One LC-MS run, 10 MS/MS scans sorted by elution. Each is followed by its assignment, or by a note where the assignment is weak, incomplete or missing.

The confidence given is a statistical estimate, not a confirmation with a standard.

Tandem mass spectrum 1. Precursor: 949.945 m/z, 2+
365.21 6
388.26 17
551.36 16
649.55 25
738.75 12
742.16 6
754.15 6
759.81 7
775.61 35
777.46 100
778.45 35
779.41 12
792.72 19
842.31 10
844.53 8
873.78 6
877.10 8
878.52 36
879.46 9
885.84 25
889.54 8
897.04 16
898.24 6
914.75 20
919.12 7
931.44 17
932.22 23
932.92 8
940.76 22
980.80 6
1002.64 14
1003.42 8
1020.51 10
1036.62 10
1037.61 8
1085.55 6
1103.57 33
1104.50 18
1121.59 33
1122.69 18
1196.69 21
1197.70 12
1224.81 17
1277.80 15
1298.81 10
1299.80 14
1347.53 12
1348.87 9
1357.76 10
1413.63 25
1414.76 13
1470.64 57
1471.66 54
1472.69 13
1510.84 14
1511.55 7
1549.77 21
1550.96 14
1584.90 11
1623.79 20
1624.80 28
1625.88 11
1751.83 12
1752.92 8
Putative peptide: GASVLGGC(+57.02)C(+57.02)GTTPEYIQK at M+1
Match probability: 90%
Modifications: carbamidomethylation on C8 and carbamidomethylation on C9
Cleavages seen: 10 of 17
Order not fixed by the main ion series: G1-L5, G7-C8, G10-T11, P13-E14
Annotated peaks:
365.21 6 ?
388.26 17 y3
551.36 16 y4
649.55 25 ?
738.75 12 ?
742.16 6 ?
754.15 6 ?
759.81 7 ?
775.61 35 ?
777.46 100 y6
778.45 35 y6 isotope
779.41 12 ?
792.72 19 ?
842.31 10 ?
844.53 8 ?
873.78 6 ?
877.10 8 ?
878.52 36 y7
879.46 9 y7 isotope
885.84 25 ?
889.54 8 ?
897.04 16 ?
898.24 6 ?
914.75 20 ?
919.12 7 ?
931.44 17 ?
932.22 23 ?
932.92 8 ?
940.76 22 parent-18^2+
980.80 6 ?
1002.64 14 ?
1003.42 8 ?
1020.51 10 b11
1036.62 10 y9
1037.61 8 y9 isotope
1085.55 6 ?
1103.57 33 b12-18
1104.50 18 b12-18 isotope
1121.59 33 b12
1122.69 18 b12 isotope
1196.69 21 y10
1197.70 12 y10 isotope
1224.81 17 ?
1277.80 15 ?
1298.81 10 ?
1299.80 14 ?
1347.53 12 b14
1348.87 9 ?
1357.76 10 ?
1413.63 25 y12
1414.76 13 y12 isotope
1470.64 57 y13
1471.66 54 y13 isotope
1472.69 13 ?
1510.84 14 ?
1511.55 7 ?
1549.77 21 ?
1550.96 14 ?
1584.90 11 ?
1623.79 20 b16
1624.80 28 ?
1625.88 11 ?
1751.83 12 b17
1752.92 8 b17 isotope

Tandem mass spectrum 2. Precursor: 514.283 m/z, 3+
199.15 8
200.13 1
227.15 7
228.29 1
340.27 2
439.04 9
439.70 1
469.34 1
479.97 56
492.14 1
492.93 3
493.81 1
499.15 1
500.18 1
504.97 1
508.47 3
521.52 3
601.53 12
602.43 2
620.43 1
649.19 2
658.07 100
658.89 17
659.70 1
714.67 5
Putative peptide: LILC(+57.02)GAGHVGTALMK
Match probability: 65%
Could also be: LLLC(+57.02)GAGHVGTALMK (prob. 25%)
Annotated peaks (top candidate):
199.15 8 a2
200.13 1 ?
227.15 7 b2
228.29 1 ?
340.27 2 ?
439.04 9 y13^3+
439.70 1 ?
469.34 1 ?
479.97 56 ?
492.14 1 ?
492.93 3 y10^2+
493.81 1 ?
499.15 1 ?
500.18 1 ?
504.97 1 ?
508.47 3 parent-18^3+
521.52 3 y11^2+
601.53 12 y12^2+
602.43 2 ?
620.43 1 ?
649.19 2 ?
658.07 100 y13^2+
658.89 17 ?
659.70 1 ?
714.67 5 y14^2+

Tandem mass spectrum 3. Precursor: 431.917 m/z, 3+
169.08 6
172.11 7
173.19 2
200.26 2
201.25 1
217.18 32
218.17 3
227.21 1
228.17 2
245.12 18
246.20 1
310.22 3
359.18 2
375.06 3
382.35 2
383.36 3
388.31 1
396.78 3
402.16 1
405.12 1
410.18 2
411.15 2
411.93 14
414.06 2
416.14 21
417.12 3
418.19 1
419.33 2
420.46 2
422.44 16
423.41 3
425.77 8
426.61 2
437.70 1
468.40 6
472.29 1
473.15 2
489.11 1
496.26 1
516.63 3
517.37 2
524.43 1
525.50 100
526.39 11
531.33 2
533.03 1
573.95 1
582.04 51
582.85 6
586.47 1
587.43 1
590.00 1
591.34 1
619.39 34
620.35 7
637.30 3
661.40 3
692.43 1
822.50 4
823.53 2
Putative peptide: MINIGPHISIAK
Match probability: 99%
Modifications: none
Cleavages seen: 6 of 11
Protein's organism: Eubacterium limosum
Order not fixed by the main ion series: P6-H7, I8-K12
Annotated peaks:
169.08 6 ?
172.11 7 ?
173.19 2 ?
200.26 2 ?
201.25 1 ?
217.18 32 a2
218.17 3 ?
227.21 1 ?
228.17 2 ?
245.12 18 b2
246.20 1 ?
310.22 3 ?
359.18 2 b3
375.06 3 ?
382.35 2 ?
383.36 3 y7^2+
388.31 1 ?
396.78 3 ?
402.16 1 ?
405.12 1 ?
410.18 2 ?
411.15 2 ?
411.93 14 y8^2+
414.06 2 ?
416.14 21 ?
417.12 3 ?
418.19 1 ?
419.33 2 ?
420.46 2 ?
422.44 16 ?
423.41 3 ?
425.77 8 ?
426.61 2 ?
437.70 1 ?
468.40 6 y9^2+
472.29 1 ?
473.15 2 ?
489.11 1 ?
496.26 1 ?
516.63 3 ?
517.37 2 ?
524.43 1 ?
525.50 100 y10^2+
526.39 11 ?
531.33 2 y5
533.03 1 ?
573.95 1 ?
582.04 51 y11^2+
582.85 6 ?
586.47 1 ?
587.43 1 ?
590.00 1 ?
591.34 1 ?
619.39 34 ?
620.35 7 ?
637.30 3 ?
661.40 3 ?
692.43 1 ?
822.50 4 y8
823.53 2 y8 isotope

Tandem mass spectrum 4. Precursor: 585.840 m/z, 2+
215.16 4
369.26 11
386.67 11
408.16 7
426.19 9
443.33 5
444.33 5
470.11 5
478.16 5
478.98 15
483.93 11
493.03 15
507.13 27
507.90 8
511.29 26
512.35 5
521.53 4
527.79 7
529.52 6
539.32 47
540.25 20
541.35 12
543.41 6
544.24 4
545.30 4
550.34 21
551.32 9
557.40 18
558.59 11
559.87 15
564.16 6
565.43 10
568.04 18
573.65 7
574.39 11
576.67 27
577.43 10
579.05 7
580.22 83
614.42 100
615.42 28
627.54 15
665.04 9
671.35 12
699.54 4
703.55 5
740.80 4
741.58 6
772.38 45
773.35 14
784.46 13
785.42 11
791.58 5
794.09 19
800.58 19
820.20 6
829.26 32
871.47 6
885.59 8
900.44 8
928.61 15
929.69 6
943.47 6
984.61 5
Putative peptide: EIGSGIPGTVLK
Match probability: 99%
Modifications: none
Cleavages seen: 6 of 11
Order not fixed by the main ion series: P7-K12
Annotated peaks:
215.16 4 a2
369.26 11 b4-18
386.67 11 ?
408.16 7 ?
426.19 9 b5-18
443.33 5 y4-17
444.33 5 b5
470.11 5 ?
478.16 5 ?
478.98 15 ?
483.93 11 ?
493.03 15 ?
507.13 27 ?
507.90 8 ?
511.29 26 ?
512.35 5 ?
521.53 4 y11^2+
527.79 7 ?
529.52 6 ?
539.32 47 b6-18
540.25 20 b6-18 isotope
541.35 12 ?
543.41 6 ?
544.24 4 ?
545.30 4 ?
550.34 21 ?
551.32 9 ?
557.40 18 b6
558.59 11 ?
559.87 15 ?
564.16 6 ?
565.43 10 ?
568.04 18 ?
573.65 7 ?
574.39 11 ?
576.67 27 ?
577.43 10 ?
579.05 7 ?
580.22 83 ?
614.42 100 y6
615.42 28 y6 isotope
627.54 15 ?
665.04 9 ?
671.35 12 ?
699.54 4 ?
703.55 5 ?
740.80 4 ?
741.58 6 ?
772.38 45 ?
773.35 14 ?
784.46 13 y8
785.42 11 ?
791.58 5 ?
794.09 19 ?
800.58 19 ?
820.20 6 ?
829.26 32 ?
871.47 6 y9
885.59 8 ?
900.44 8 ?
928.61 15 y10
929.69 6 y10 isotope
943.47 6 ?
984.61 5 ?

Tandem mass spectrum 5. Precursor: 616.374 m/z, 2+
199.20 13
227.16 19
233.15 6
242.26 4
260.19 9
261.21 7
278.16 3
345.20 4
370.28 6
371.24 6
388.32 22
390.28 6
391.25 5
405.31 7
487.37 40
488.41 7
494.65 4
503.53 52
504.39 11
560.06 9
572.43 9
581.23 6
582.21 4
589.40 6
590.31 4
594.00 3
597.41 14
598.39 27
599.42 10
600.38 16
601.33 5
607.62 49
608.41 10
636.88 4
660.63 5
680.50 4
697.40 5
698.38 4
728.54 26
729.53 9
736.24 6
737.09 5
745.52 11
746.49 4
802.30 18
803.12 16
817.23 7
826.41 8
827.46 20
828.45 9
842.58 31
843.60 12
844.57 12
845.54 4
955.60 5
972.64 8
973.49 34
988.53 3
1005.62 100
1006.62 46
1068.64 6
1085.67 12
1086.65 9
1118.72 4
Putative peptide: ILYNLQVQLK
Match probability: 99%
Modifications: none
Cleavages seen: 8 of 9
Order not fixed by the main ion series: L5-Q6
Annotated peaks:
199.20 13 a2
227.16 19 b2
233.15 6 ?
242.26 4 y2-18
260.19 9 y2
261.21 7 ?
278.16 3 ?
345.20 4 ?
370.28 6 y3-18
371.24 6 y3-17
388.32 22 y3
390.28 6 b3
391.25 5 ?
405.31 7 ?
487.37 40 y4
488.41 7 y4 isotope
494.65 4 ?
503.53 52 y8^2+
504.39 11 ?
560.06 9 y9^2+
572.43 9 ?
581.23 6 ?
582.21 4 ?
589.40 6 a5
590.31 4 ?
594.00 3 ?
597.41 14 y5-18
598.39 27 y5-17
599.42 10 ?
600.38 16 b5-17
601.33 5 b5-17 isotope
607.62 49 parent-18^2+
608.41 10 ?
636.88 4 ?
660.63 5 ?
680.50 4 ?
697.40 5 ?
698.38 4 ?
728.54 26 y6
729.53 9 y6 isotope
736.24 6 ?
737.09 5 ?
745.52 11 b6
746.49 4 b6 isotope
802.30 18 ?
803.12 16 ?
817.23 7 ?
826.41 8 ?
827.46 20 b7-17
828.45 9 b7-17 isotope
842.58 31 y7
843.60 12 y7 isotope
844.57 12 b7
845.54 4 b7 isotope
955.60 5 b8-17
972.64 8 b8
973.49 34 ?
988.53 3 y8-17
1005.62 100 y8
1006.62 46 y8 isotope
1068.64 6 b9-17
1085.67 12 b9
1086.65 9 b9 isotope
1118.72 4 y9

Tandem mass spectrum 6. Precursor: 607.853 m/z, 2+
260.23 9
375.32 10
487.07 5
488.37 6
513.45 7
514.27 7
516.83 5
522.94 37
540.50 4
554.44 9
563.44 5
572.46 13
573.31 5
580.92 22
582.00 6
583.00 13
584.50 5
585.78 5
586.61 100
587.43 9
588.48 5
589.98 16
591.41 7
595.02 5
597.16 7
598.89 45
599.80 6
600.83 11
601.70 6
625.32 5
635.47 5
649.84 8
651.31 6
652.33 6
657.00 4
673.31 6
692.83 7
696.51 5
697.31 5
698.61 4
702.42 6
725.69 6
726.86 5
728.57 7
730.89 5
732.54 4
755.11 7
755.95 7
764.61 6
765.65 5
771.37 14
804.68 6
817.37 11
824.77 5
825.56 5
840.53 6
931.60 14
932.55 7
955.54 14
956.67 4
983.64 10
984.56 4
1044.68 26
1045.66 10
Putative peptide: AVLNDTLLDLK
Match probability: 99%
Modifications: none
Cleavages seen: 7 of 10
Order not fixed by the main ion series: N4-D5, T6-L7, L10-K11
Annotated peaks:
260.23 9 y2
375.32 10 y3
487.07 5 ?
488.37 6 y4
513.45 7 b5
514.27 7 ?
516.83 5 ?
522.94 37 y9^2+
540.50 4 ?
554.44 9 ?
563.44 5 ?
572.46 13 y10^2+
573.31 5 ?
580.92 22 ?
582.00 6 ?
583.00 13 ?
584.50 5 y5-17
585.78 5 ?
586.61 100 ?
587.43 9 ?
588.48 5 ?
589.98 16 ?
591.41 7 ?
595.02 5 ?
597.16 7 ?
598.89 45 parent-18^2+
599.80 6 ?
600.83 11 ?
601.70 6 ?
625.32 5 ?
635.47 5 ?
649.84 8 ?
651.31 6 ?
652.33 6 ?
657.00 4 ?
673.31 6 ?
692.83 7 ?
696.51 5 ?
697.31 5 ?
698.61 4 ?
702.42 6 ?
725.69 6 ?
726.86 5 ?
728.57 7 ?
730.89 5 ?
732.54 4 ?
755.11 7 ?
755.95 7 ?
764.61 6 ?
765.65 5 ?
771.37 14 ?
804.68 6 ?
817.37 11 ?
824.77 5 ?
825.56 5 ?
840.53 6 b8
931.60 14 y8
932.55 7 y8 isotope
955.54 14 b9
956.67 4 b9 isotope
983.64 10 ?
984.56 4 ?
1044.68 26 y9
1045.66 10 y9 isotope

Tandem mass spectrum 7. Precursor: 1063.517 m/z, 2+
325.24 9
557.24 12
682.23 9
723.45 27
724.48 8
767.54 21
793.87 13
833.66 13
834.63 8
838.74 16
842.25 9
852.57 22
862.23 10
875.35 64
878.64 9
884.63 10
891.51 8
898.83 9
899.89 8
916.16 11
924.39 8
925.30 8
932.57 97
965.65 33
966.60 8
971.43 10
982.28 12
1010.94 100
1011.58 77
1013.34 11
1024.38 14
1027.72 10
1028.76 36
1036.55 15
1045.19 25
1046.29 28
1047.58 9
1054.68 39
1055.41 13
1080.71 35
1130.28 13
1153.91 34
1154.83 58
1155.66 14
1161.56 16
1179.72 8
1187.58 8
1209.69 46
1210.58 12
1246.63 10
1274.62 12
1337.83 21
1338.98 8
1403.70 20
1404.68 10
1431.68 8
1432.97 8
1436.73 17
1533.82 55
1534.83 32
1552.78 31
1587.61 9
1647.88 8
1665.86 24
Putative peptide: FDDTNPVKEDIEYVNSIK
Match probability: 99%
Modifications: none
Cleavages seen: 11 of 17
Order not fixed by the main ion series: F1-D2, T4-N5, Y13-V14, N15-K18
Annotated peaks:
325.24 9 ?
557.24 12 ?
682.23 9 ?
723.45 27 y6
724.48 8 y6 isotope
767.54 21 y13^2+
793.87 13 ?
833.66 13 b14^2+
834.63 8 ?
838.74 16 ?
842.25 9 ?
852.57 22 y7
862.23 10 ?
875.35 64 y15^2+
878.64 9 ?
884.63 10 ?
891.51 8 ?
898.83 9 ?
899.89 8 ?
916.16 11 ?
924.39 8 ?
925.30 8 ?
932.57 97 y16^2+
965.65 33 y8
966.60 8 y8 isotope
971.43 10 ?
982.28 12 ?
1010.94 100 ?
1011.58 77 ?
1013.34 11 ?
1024.38 14 ?
1027.72 10 ?
1028.76 36 ?
1036.55 15 ?
1045.19 25 ?
1046.29 28 ?
1047.58 9 ?
1054.68 39 parent-18^2+
1055.41 13 ?
1080.71 35 y9
1130.28 13 ?
1153.91 34 ?
1154.83 58 ?
1155.66 14 ?
1161.56 16 b10
1179.72 8 ?
1187.58 8 ?
1209.69 46 y10
1210.58 12 y10 isotope
1246.63 10 a11
1274.62 12 b11
1337.83 21 y11
1338.98 8 y11 isotope
1403.70 20 b12
1404.68 10 b12 isotope
1431.68 8 ?
1432.97 8 ?
1436.73 17 y12
1533.82 55 y13
1534.83 32 y13 isotope
1552.78 31 ?
1587.61 9 ?
1647.88 8 y14 or b14-18
1665.86 24 b14

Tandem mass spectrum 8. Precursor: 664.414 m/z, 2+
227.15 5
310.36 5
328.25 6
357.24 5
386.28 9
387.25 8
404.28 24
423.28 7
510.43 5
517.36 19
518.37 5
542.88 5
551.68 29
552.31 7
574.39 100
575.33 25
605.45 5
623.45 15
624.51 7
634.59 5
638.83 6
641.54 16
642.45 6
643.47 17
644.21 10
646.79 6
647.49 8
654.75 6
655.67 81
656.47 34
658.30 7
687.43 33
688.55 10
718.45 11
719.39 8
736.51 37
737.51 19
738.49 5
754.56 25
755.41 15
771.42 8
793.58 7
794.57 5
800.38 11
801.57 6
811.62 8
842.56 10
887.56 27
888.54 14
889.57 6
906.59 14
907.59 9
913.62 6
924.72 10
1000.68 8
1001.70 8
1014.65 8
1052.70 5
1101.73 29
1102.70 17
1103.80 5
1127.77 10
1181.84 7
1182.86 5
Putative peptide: ILTISLLGIQEK
Match probability: 99%
Modifications: none
Cleavages seen: 9 of 11
Order not fixed by the main ion series: S5-L6
Annotated peaks:
227.15 5 b2
310.36 5 b3-18
328.25 6 b3
357.24 5 ?
386.28 9 y3-18
387.25 8 ?
404.28 24 y3
423.28 7 b4-18
510.43 5 b5-18
517.36 19 y4
518.37 5 y4 isotope
542.88 5 ?
551.68 29 y10^2+
552.31 7 ?
574.39 100 y5
575.33 25 y5 isotope
605.45 5 ?
623.45 15 b6-18
624.51 7 b6-18 isotope
634.59 5 ?
638.83 6 ?
641.54 16 b6
642.45 6 b6 isotope
643.47 17 ?
644.21 10 ?
646.79 6 ?
647.49 8 ?
654.75 6 ?
655.67 81 parent-18^2+
656.47 34 ?
658.30 7 ?
687.43 33 y6
688.55 10 y6 isotope
718.45 11 ?
719.39 8 ?
736.51 37 b7-18
737.51 19 b7-18 isotope
738.49 5 ?
754.56 25 b7
755.41 15 b7 isotope
771.42 8 ?
793.58 7 b8-18
794.57 5 ?
800.38 11 ?
801.57 6 ?
811.62 8 b8
842.56 10 ?
887.56 27 y8
888.54 14 y8 isotope
889.57 6 ?
906.59 14 b9-18
907.59 9 b9-18 isotope
913.62 6 ?
924.72 10 b9
1000.68 8 y9
1001.70 8 ?
1014.65 8 ?
1052.70 5 b10
1101.73 29 y10
1102.70 17 y10 isotope
1103.80 5 ?
1127.77 10 ?
1181.84 7 b11
1182.86 5 b11 isotope

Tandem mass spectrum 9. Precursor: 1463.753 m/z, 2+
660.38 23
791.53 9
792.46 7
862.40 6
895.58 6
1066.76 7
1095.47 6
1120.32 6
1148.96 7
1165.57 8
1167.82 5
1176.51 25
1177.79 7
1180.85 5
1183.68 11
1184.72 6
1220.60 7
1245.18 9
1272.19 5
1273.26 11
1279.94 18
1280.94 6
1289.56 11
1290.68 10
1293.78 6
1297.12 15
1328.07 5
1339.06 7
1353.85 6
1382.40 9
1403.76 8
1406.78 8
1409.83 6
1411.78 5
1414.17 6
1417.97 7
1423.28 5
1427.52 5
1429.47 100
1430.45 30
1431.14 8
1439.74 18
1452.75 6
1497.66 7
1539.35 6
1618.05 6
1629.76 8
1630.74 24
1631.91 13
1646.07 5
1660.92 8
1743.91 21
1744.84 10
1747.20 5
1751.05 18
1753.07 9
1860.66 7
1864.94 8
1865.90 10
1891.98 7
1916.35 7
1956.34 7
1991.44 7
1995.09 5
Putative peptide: GNLVAVLSDGSAVLGLGNIGGEAAMPVMEGK
Match probability: 90%
Modifications: none
Cleavages seen: 11 of 30
Order not fixed by the main ion series: G1-V4, A5-V13, L16-G17, E22-A23, P26-K31
Annotated peaks:
660.38 23 y6
791.53 9 y7
792.46 7 ?
862.40 6 y8
895.58 6 ?
1066.76 7 b12-18
1095.47 6 ?
1120.32 6 ?
1148.96 7 ?
1165.57 8 b13-18
1167.82 5 ?
1176.51 25 y12
1177.79 7 ?
1180.85 5 ?
1183.68 11 b13
1184.72 6 b13 isotope
1220.60 7 ?
1245.18 9 ?
1272.19 5 y27^2+
1273.26 11 ?
1279.94 18 b14-17
1280.94 6 b14-17 isotope
1289.56 11 y13
1290.68 10 y13 isotope
1293.78 6 ?
1297.12 15 ?
1328.07 5 ?
1339.06 7 ?
1353.85 6 b15
1382.40 9 ?
1403.76 8 y14
1406.78 8 ?
1409.83 6 ?
1411.78 5 ?
1414.17 6 ?
1417.97 7 ?
1423.28 5 ?
1427.52 5 ?
1429.47 100 ?
1430.45 30 ?
1431.14 8 ?
1439.74 18 ?
1452.75 6 ?
1497.66 7 ?
1539.35 6 ?
1618.05 6 ?
1629.76 8 ?
1630.74 24 y17
1631.91 13 y17 isotope
1646.07 5 ?
1660.92 8 ?
1743.91 21 y18
1744.84 10 y18 isotope
1747.20 5 ?
1751.05 18 b19
1753.07 9 ?
1860.66 7 ?
1864.94 8 b21
1865.90 10 b21 isotope
1891.98 7 ?
1916.35 7 ?
1956.34 7 ?
1991.44 7 ?
1995.09 5 ?

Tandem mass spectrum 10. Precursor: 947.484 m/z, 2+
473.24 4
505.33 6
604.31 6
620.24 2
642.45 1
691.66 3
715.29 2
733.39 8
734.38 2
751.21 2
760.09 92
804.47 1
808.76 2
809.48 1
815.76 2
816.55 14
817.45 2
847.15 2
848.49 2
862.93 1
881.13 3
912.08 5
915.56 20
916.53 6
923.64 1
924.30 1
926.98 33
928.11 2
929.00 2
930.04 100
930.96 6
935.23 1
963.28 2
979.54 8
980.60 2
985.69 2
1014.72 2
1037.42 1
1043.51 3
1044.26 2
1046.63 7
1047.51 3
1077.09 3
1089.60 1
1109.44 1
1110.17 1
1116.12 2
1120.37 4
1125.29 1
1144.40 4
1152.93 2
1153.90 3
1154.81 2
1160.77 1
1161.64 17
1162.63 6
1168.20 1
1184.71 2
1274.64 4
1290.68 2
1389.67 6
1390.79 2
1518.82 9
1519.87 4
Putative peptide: DFLPFIDMPTLVC(+57.02)VAR
Match probability: 99%
Modifications: carbamidomethylation on C13
Cleavages seen: 9 of 15
Protein's organism: Eubacterium limosum
Order not fixed by the main ion series: D1-F2, P9-L11, C13-R16
Annotated peaks:
473.24 4 b4
505.33 6 y4
604.31 6 y5
620.24 2 ?
642.45 1 ?
691.66 3 ?
715.29 2 b6-18
733.39 8 b6
734.38 2 b6 isotope
751.21 2 ?
760.09 92 y13^2+
804.47 1 ?
808.76 2 ?
809.48 1 ?
815.76 2 ?
816.55 14 y14^2+
817.45 2 ?
847.15 2 ?
848.49 2 b7
862.93 1 ?
881.13 3 y15-18^2+
912.08 5 ?
915.56 20 y8
916.53 6 y8 isotope
923.64 1 ?
924.30 1 ?
926.98 33 ?
928.11 2 ?
929.00 2 ?
930.04 100 ?
930.96 6 ?
935.23 1 ?
963.28 2 ?
979.54 8 b8
980.60 2 b8 isotope
985.69 2 ?
1014.72 2 ?
1037.42 1 ?
1043.51 3 ?
1044.26 2 ?
1046.63 7 y9
1047.51 3 y9 isotope
1077.09 3 ?
1089.60 1 ?
1109.44 1 ?
1110.17 1 ?
1116.12 2 ?
1120.37 4 ?
1125.29 1 ?
1144.40 4 ?
1152.93 2 ?
1153.90 3 ?
1154.81 2 ?
1160.77 1 ?
1161.64 17 y10
1162.63 6 y10 isotope
1168.20 1 ?
1184.71 2 ?
1274.64 4 y11
1290.68 2 b11
1389.67 6 b12
1390.79 2 b12 isotope
1518.82 9 y13
1519.87 4 y13 isotope

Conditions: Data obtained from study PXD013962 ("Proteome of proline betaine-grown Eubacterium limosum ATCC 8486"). Sample organism: Eubacterium limosum. The study asks which enzymes let the human gut acetogen Eubacterium limosum demethylate proline betaine to N-methyl proline. Cells grown on defined medium with proline betaine were profiled by proteomics, and the proteomes were compared with lactate-grown cells to find the proline betaine:tetrahydrofolate methyltransferase system. Conditions of this sample: strain: ATCC 8486; material: cells; medium: defined medium with 50 mM proline betaine; treatment: growth substrate proline betaine. Protease used: trypsin. Instrument | Orbitrap Fusion. Fragment masses are of low resolution, good to about 0.5 m/z.